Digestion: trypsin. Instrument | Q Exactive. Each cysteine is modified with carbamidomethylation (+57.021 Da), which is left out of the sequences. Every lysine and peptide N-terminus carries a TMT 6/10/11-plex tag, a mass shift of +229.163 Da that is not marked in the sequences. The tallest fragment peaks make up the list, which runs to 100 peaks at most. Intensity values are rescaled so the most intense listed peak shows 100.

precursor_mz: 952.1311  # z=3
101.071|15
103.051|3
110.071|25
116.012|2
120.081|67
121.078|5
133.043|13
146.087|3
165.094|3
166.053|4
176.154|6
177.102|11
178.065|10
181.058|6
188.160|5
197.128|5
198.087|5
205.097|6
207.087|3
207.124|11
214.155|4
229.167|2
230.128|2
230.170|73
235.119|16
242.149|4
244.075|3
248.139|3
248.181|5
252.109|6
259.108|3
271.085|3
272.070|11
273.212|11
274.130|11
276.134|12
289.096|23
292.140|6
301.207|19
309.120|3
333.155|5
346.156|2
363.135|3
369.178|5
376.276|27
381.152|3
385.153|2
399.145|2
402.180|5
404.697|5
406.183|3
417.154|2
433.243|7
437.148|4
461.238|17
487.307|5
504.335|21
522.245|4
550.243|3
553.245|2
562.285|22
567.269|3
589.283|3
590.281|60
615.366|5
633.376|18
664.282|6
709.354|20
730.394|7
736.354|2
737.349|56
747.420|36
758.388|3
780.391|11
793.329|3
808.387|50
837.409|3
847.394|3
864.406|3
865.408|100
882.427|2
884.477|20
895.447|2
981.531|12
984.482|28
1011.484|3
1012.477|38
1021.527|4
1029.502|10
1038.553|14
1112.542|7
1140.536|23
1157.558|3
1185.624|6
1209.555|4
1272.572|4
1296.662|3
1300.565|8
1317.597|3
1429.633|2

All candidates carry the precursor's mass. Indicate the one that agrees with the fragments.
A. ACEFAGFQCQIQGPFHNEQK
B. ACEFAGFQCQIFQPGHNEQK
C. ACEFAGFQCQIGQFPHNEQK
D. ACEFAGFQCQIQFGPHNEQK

ACEFAGFQCQIQFGPHNEQK, option D. Counting the matched b and y ions gives 15 for A, 15 for B, 15 for C and 17 for D.

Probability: 0.99
Interpreted peaks: 865.408 -> b(6)+, 230.170 -> tag ion, 120.081 -> imm F, 590.281 -> b(3)+, 737.349 -> b(4)+, 808.387 -> b(5)+, 1012.477 -> b(7)+, 747.420 -> y(4)+, 984.482 -> a(7)+, 376.276 -> y(1)+, 110.071 -> imm H, 289.096 -> internal QC, 1140.536 -> b(8)+, 562.285 -> a(3)+, 504.335 -> y(2)+, 709.354 -> a(4)+, 884.477 -> y(5)+, 301.207 -> b(1)+, 633.376 -> y(3)+, 461.238 -> b(2)+, 235.119 -> internal PH, 101.071 -> imm Q, 1038.553 -> y(7)+, 133.043 -> imm C(cam), 276.134 -> internal FQ, 981.531 -> y(6)+, 177.102 -> internal GF-CO, 780.391 -> a(5)+, 273.212 -> a(1)+, 207.124 -> internal PH-CO, 1300.565 -> b(9)+, 730.394 -> y(4)-NH3+, 433.243 -> a(2)+, 1112.542 -> a(8)+, 205.097 -> internal GF, 252.109 -> internal HN, 1185.624 -> y(8)+, 292.140 -> internal GPH, 487.307 -> y(2)-NH3+, 615.366 -> y(3)-H2O+, 402.180 -> internal CQI, 333.155 -> internal GFQ, 1272.572 -> a(9)+, 242.149 -> internal QI, 214.155 -> internal QI-CO, 437.148 -> internal CEF, 1021.527 -> y(7)-NH3+, 837.409 -> a(6)+, 381.152 -> internal HNE, 847.394 -> b(6)-H2O+, 1296.662 -> y(9)-NH3+, 248.139 -> internal FQ-CO, 406.183 -> internal GPHN, 417.154 -> internal QCQ